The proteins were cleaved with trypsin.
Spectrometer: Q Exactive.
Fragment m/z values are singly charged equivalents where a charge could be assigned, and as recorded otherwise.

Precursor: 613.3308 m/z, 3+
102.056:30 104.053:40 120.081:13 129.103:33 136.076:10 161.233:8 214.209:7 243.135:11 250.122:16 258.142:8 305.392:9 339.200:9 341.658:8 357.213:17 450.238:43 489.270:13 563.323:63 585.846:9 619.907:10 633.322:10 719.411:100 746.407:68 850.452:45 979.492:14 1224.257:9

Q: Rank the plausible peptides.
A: KEVFELLEMGVLSLCK
How sure: 0.99

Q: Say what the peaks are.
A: 719.411 = y7, 746.407 = b6, 563.323 = y5, 850.452 = y8, 450.238 = y4, 104.053 = immonium M, 129.103 = y1-H2O, 102.056 = immonium E, 357.213 = b3, 250.122 = y2, 979.492 = y9, 120.081 = immonium F, 489.270 = int. VFEL, 243.135 = int. EL, 633.322 = b5, 339.200 = b3-H2O, 258.142 = b2

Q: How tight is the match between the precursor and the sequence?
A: Calculated m/z 613.3316 implies an error of -1.3 ppm.

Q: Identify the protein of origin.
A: Protein CMSS1 (CMSS1, Q9BQ75), residues 255 to 270.

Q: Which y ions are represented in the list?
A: y2, y4, y5, y7, y8 and y9.

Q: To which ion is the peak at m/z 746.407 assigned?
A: m/z 746.407 is due to b6, that is, the first 6 residues (KEVFEL), charge 1+.